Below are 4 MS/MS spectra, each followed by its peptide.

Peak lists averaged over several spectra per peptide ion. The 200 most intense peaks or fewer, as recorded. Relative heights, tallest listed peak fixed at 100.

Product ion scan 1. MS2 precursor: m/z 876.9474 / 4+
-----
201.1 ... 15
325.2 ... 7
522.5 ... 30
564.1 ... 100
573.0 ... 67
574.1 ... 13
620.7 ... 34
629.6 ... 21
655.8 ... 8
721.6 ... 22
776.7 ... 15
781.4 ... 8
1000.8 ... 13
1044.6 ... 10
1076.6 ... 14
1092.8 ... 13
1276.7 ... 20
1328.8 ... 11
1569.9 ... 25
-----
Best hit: DIVHSHILQTIALFAM[+15.9949]EPPVSLDGEDIRDEK, probability 90%
Identified fragments: 201.1 (a2), 522.5 (b9^2), 564.1 (b10-18^2), 573.0 (b10^2), 620.7 (b11-18^2), 629.6 (b11^2), 721.6 (b13^2), 1076.6 (y9), 1276.7 (y11), 1328.8 (b12), 1569.9 (y14)

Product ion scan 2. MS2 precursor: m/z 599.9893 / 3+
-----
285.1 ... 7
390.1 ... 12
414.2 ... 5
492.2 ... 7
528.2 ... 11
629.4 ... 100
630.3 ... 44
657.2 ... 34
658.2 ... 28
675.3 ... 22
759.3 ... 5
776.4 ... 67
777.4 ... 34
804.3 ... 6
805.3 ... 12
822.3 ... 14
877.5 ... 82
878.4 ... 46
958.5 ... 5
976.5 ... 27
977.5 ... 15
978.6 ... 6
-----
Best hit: EGVQNFFVTFIEVLR, probability 99%
Identified fragments: 414.2 (b4), 528.2 (b5), 629.4 (y5), 630.3 (y5 13C), 657.2 (b6-18), 675.3 (b6), 759.3 (y6-17), 776.4 (y6), 777.4 (y6 13C), 804.3 (b7-18), 805.3 (b7-17), 822.3 (b7), 877.5 (y7), 878.4 (y7 13C), 958.5 (y8-18), 976.5 (y8), 977.5 (y8 13C)

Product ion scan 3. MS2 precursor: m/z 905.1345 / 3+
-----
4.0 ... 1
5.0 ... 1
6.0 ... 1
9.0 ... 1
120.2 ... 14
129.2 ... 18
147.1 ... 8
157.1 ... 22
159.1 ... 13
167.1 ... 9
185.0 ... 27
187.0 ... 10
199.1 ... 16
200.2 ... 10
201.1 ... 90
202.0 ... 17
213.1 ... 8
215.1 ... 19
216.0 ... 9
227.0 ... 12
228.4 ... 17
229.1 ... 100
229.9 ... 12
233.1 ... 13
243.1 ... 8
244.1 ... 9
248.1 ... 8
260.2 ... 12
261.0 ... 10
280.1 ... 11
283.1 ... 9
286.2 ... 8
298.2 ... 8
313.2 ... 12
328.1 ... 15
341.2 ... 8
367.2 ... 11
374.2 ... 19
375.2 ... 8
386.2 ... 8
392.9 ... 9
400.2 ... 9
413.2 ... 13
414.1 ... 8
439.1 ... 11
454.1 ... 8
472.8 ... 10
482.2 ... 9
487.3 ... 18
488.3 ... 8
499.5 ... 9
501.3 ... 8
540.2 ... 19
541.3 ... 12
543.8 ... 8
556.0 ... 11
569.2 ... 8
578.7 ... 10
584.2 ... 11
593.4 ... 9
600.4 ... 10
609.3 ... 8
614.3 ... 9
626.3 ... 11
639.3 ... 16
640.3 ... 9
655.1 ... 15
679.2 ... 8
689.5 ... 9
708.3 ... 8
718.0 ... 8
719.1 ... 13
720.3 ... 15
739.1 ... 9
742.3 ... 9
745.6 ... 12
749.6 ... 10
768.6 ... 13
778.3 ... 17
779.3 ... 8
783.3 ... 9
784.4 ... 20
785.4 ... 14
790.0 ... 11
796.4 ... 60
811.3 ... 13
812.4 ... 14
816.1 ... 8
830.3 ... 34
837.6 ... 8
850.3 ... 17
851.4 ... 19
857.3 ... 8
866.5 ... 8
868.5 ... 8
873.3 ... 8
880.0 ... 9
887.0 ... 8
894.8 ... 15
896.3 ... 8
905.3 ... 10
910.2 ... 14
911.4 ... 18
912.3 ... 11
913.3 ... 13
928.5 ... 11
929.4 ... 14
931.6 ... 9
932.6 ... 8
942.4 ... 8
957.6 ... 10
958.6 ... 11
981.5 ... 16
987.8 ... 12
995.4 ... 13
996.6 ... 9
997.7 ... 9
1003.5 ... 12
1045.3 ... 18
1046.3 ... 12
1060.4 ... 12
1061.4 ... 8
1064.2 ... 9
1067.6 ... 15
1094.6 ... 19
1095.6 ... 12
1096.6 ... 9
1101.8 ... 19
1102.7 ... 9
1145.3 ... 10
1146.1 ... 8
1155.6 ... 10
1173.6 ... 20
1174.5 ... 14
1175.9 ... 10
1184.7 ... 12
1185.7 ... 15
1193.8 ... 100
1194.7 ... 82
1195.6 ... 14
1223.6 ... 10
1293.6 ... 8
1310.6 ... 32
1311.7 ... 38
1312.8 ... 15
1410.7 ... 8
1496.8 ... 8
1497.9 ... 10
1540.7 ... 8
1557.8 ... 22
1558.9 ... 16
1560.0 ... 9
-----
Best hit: DLVPSIDSNSKPSTVTDDNQLLNLK, probability 99%
Identified fragments: 147.1 (y1), 201.1 (a2), 213.1 (b4^2), 229.1 (b2), 260.2 (y2), 328.1 (b3), 374.2 (y3), 487.3 (y4), 600.4 (y5), 796.4 (y22^3), 887.0 (y16^2), 957.6 (y8), 987.8 (y18^2), 1045.3 (y19^2), 1101.8 (y20^2), 1145.3 (y21^2), 1155.6 (y10-18), 1173.6 (y10), 1174.5 (y10 13C), 1193.8 (y22^2), 1540.7 (b15), 1557.8 (y14), 1558.9 (y14 13C)

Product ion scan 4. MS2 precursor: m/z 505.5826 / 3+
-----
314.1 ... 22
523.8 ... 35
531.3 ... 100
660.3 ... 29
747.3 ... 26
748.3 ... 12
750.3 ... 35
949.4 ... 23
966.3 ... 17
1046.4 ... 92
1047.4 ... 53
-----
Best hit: ENPKPSDSEIEAAK, probability 90%
Identified fragments: 523.8 (y10^2), 531.3 (y5), 660.3 (y6), 747.3 (y7), 748.3 (y7 13C), 750.3 (b7-18), 949.4 (y9), 966.3 (b9-18), 1046.4 (y10), 1047.4 (y10 13C)

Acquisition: The biological material was derived from Zea mays. MS/MS fragmentation: HCD. Low-resolution MS/MS; allow 0.5 m/z on fragment masses.